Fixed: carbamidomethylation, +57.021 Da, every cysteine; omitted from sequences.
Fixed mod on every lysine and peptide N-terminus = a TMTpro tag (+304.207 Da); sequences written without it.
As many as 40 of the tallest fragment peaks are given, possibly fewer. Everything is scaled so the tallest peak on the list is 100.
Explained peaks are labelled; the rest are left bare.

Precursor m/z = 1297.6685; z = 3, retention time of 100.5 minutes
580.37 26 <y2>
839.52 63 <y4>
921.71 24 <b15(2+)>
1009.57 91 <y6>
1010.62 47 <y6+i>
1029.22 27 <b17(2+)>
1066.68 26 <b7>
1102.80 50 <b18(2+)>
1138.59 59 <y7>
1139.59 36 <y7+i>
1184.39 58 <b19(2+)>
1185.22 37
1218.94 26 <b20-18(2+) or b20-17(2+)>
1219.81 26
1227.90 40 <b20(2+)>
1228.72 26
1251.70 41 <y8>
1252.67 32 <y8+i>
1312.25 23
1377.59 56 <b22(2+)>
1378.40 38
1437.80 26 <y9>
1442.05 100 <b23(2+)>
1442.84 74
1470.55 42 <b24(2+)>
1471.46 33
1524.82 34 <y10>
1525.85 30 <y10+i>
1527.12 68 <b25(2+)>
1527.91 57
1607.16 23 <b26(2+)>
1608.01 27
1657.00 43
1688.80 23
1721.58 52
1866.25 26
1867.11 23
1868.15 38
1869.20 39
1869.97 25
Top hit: RPLNPLASGQGTSEENTFYSWLEGLCVEK
Match confidence: probable
PTMs: only the fixed ones | Calculated mass: 3889.9806 Da | Mass error: +0.8 ppm | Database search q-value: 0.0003 | Taxon: Homo sapiens | Precursor neutral mass: 3889.984 Da | Residues the ladder does not order: R1-A7, S8-E15, N16-T17, E28-K29

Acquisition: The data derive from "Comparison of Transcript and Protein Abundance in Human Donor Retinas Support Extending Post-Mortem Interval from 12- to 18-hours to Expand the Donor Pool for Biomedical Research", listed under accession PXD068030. The sample was sourced from Homo sapiens. Conditions of this sample: material: retina (macular punch inferior to fovea); mixed in multiplex: post-mortem interval 12 h and 18 h, 7 donors; fraction: high pH fraction 32% acetonitrile. The peptides come from proteins digested with trypsin. Run on Orbitrap Eclipse, fragmented with CID. Low-resolution MS/MS; allow 0.5 m/z on fragment masses.